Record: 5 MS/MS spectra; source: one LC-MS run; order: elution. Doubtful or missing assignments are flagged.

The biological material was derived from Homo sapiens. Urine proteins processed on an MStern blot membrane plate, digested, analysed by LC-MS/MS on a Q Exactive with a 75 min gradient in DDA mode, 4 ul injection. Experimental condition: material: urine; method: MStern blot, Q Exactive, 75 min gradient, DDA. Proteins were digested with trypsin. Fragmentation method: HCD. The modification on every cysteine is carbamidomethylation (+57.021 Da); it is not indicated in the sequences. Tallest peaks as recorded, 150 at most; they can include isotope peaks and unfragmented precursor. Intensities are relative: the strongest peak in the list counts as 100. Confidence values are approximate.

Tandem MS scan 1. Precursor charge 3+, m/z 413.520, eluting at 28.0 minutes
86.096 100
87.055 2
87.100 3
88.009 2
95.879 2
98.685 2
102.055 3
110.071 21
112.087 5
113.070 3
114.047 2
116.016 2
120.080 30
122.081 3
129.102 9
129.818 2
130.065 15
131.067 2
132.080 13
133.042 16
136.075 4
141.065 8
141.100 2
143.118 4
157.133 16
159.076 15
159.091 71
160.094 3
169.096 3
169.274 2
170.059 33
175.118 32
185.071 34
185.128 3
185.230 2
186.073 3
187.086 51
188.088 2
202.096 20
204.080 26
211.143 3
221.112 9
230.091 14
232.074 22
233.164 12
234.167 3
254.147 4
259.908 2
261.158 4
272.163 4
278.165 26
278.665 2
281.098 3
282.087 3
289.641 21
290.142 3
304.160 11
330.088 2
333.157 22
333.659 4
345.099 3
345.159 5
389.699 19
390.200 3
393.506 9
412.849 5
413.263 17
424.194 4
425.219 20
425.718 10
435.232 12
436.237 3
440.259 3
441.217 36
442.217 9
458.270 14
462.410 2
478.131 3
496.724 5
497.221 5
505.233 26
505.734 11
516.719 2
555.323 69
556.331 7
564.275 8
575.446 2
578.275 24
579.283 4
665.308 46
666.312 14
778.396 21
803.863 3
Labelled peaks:
imm L/I	86.096
imm L/I isotope	87.100
imm E	102.055
imm H	110.071
imm R-17	112.087
imm C(cam)	133.042
int(AL-28)	157.133
imm W	159.091
imm W isotope	160.094
y1	175.118
int(AL)	185.128
a1	202.096
int(CA-28)	204.080
y3^2	221.112
b1	230.091
int(CA)	232.074
y4^2	289.641
y4^2 isotope	290.142
y2	304.160
y5^2	333.157
y5^2 isotope	333.659
int(CAL)	345.159
y6^2	389.699
y6^2 isotope	390.200
y3-17	424.194
y7^2	425.219
y7^2 isotope	425.718
y3	441.217
y3 isotope	442.217
y8-17^2	496.724
y8-17^2 isotope	497.221
y8^2	505.233
y8^2 isotope	505.734
y4	578.275
y4 isotope	579.283
y5	665.308
y5 isotope	666.312
y6	778.396
Leading candidate: (+43.01)-WCALSHHER
Estimated probability: 99%
Alternatives: none found

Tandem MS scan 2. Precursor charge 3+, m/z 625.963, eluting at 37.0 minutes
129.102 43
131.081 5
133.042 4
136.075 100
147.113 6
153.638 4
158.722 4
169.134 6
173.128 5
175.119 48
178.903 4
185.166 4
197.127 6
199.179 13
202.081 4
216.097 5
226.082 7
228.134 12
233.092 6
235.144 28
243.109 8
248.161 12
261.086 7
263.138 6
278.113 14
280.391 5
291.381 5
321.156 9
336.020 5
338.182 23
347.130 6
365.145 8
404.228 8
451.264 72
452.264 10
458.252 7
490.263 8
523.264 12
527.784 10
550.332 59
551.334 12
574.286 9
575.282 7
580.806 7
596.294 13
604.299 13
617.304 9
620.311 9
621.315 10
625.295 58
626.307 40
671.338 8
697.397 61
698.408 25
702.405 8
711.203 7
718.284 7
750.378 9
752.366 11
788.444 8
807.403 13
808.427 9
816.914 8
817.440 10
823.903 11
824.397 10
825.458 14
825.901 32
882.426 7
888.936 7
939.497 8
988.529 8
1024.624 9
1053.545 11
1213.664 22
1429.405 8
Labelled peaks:
imm Y	136.075
y1	175.119
int(NS)	202.081
int(SQ)	216.097
int(QN)	243.109
b2-17	261.086
b2	278.113
y2-17	321.156
y2	338.182
b3-18	347.130
b3	365.145
y3	451.264
y3 isotope	452.264
y4	550.332
y4 isotope	551.334
y5	697.397
b6-17	718.284
y6-17	808.427
y6	825.458
y7	939.497
y8	1053.545
Leading candidate: YNSQNQSNNQFVLYR at M+1
Estimated probability: 70%
Alternatives: YNSQN(+0.98)QSNNQFVLYR - 10%; YNSQNQ(+0.98)SNNQFVLYR - 5%; another sequence or form - 15%

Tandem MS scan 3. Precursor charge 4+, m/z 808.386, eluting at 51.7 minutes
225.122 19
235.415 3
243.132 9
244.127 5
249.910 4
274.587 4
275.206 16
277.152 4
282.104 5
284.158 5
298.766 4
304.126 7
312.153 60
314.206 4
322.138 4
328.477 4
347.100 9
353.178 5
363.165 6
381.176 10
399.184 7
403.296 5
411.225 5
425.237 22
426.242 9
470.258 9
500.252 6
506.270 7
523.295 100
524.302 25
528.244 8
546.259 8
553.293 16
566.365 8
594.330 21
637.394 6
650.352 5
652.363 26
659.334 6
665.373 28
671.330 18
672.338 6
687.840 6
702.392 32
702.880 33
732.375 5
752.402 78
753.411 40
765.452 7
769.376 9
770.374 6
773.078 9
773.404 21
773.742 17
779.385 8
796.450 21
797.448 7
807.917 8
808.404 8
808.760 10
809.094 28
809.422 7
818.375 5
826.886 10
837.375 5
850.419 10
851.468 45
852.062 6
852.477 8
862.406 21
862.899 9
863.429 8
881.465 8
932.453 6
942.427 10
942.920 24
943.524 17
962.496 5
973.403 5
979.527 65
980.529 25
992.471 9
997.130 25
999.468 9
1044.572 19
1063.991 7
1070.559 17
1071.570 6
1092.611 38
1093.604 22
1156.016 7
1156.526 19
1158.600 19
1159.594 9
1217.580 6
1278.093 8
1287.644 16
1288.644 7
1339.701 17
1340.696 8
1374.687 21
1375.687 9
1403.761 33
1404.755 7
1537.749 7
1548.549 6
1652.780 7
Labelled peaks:
b2-18	225.122
b2	243.132
y2	275.206
int(SSF-18)	304.126
b3-18	312.153
int(SSF)	322.138
int(CAD)	347.100
int(NTF)	363.165
b4-18	399.184
y3	403.296
b5-18	546.259
y4	566.365
b6-18	659.334
y11^2	687.840
y12^2	769.376
y6	796.450
y6 isotope	797.448
y13-17^2	818.375
y13^2	826.886
y21^3	852.062
y14^2	862.406
y15^2	942.427
y7	943.524
y8	1044.572
y19^2	1156.016
y19^2 isotope	1156.526
y9	1158.600
y9 isotope	1159.594
b11-17	1217.580
y10	1287.644
y10 isotope	1288.644
y11	1374.687
y11 isotope	1375.687
y12	1537.749
y13	1652.780
Leading candidate: ELSSFIDKGQELCADYSENTFTEYKKK
Estimated probability: 99%
Alternatives: none found

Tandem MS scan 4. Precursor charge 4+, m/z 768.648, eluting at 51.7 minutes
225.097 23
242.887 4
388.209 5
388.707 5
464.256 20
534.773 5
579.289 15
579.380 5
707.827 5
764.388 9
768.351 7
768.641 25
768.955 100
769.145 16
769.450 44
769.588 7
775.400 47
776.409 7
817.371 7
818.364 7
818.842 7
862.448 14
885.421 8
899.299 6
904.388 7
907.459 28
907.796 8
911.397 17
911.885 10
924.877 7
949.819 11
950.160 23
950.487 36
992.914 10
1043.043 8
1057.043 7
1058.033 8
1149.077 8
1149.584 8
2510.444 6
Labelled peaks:
b2	225.097
y7^2	388.209
y7^2 isotope	388.707
y4	464.256
y5	579.289
p-17^4	764.388
p^4	768.641
y7	775.400
y7 isotope	776.409
y8	862.448
y23^3	949.819
y23^3 isotope	950.160
y23^3 2nd isotope	950.487
b16^2	1057.043
b18^2	1149.077
b18^2 isotope	1149.584
Leading candidate: SHKWDRELISERWKNFPSPVDAAFR
Estimated probability: 90%
Alternatives: none found

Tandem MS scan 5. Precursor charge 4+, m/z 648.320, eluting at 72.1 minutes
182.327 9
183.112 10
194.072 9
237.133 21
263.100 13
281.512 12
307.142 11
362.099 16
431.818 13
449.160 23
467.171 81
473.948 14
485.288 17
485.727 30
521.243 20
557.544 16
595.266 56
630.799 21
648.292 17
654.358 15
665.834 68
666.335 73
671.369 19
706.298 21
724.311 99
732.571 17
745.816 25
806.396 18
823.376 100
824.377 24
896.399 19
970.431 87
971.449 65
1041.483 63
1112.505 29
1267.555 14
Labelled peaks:
int(DF)	263.100
y2	307.142
int(MDD)	362.099
y3-18	449.160
y3	467.171
b9^2	485.288
y7^2	485.727
y8^2	521.243
y4	595.266
b12^2	665.834
b12^2 isotope	666.335
b6	671.369
y5-18	706.298
y5	724.311
y20^3	806.396
y6	823.376
y6 isotope	824.377
y7	970.431
y8	1041.483
y9	1112.505
Leading candidate: ATKEQLKAVMDDFAAFVEKCCK at M+1
Estimated probability: 90%
Alternatives: none found